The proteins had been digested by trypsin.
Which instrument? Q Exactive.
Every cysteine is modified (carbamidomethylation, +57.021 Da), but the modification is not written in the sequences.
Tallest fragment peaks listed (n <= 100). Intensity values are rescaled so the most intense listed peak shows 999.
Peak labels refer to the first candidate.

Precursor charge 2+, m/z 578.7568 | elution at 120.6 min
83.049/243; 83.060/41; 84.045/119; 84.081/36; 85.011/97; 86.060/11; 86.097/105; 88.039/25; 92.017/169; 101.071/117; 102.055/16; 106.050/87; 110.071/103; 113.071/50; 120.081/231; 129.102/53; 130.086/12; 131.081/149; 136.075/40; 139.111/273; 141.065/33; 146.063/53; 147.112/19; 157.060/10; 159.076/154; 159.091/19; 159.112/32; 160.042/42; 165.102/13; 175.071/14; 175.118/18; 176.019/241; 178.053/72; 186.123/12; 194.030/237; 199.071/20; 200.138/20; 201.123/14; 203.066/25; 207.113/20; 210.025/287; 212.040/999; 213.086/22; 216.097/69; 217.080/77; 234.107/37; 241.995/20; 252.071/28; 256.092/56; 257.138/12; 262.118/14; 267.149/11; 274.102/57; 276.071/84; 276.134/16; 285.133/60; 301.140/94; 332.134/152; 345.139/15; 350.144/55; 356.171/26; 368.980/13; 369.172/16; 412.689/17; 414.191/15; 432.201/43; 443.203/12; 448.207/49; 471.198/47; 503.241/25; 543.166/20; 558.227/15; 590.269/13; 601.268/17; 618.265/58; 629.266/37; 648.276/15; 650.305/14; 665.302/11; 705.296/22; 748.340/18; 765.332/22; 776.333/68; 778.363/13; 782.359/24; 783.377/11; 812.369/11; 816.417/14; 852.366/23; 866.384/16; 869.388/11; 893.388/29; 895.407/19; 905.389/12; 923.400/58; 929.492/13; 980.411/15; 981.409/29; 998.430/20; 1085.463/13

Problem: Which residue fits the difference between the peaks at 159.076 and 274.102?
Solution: Observed difference: 115.026. Matching residue: aspartate (D). Residue mass: 115.027.

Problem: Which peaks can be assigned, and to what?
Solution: {"106.050": "y1 +S", "234.107": "y2 +Q", "665.302": "y5 +HFF", "812.369": "y6 +F", "998.430": "y8 +DA", "1085.463": "y9 +S", "159.076": "b2 +AS", "274.102": "b3 +D", "345.139": "b4 +A", "629.266": "b6 +FH", "776.333": "b7 +F", "923.400": "b8 +F", "88.039": "y1-H2O", "216.097": "y2-H2O", "217.080": "y2-NH3", "648.276": "y5-NH3", "866.384": "y7-NH3", "981.409": "y8-NH3", "141.065": "b2-H2O", "256.092": "b3-H2O", "905.389": "b8-H2O", "131.081": "a2", "601.268": "a6", "748.340": "a7", "895.407": "a8", "356.171": "AFH internal", "432.201": "FHF internal", "471.198": "DAFH internal", "503.241": "AFHF internal", "84.045": "Imm-Q-NH3", "101.071": "Imm-Q", "110.071": "Imm-H", "120.081": "Imm-F"}

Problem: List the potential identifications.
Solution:
1. ASDAFHFFQS | 0.99